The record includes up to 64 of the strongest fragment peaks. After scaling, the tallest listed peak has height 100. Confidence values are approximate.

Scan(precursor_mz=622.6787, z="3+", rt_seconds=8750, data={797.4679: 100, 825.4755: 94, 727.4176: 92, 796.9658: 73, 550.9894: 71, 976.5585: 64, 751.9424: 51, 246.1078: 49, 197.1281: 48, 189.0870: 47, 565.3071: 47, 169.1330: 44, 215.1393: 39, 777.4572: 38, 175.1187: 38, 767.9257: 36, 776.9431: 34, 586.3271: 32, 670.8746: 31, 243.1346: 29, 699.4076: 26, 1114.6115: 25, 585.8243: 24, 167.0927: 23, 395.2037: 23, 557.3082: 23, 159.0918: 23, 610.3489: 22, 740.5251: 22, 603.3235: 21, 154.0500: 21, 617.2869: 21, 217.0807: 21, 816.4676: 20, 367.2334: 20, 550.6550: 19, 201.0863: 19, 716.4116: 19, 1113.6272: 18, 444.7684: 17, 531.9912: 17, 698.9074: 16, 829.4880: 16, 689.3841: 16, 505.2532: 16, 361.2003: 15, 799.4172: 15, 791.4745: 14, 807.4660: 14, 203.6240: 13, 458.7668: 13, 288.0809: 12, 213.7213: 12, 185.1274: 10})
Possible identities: unidentified

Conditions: The sample was prepared from Arabidopsis thaliana. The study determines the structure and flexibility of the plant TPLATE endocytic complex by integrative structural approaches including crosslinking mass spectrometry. Digest: trypsin.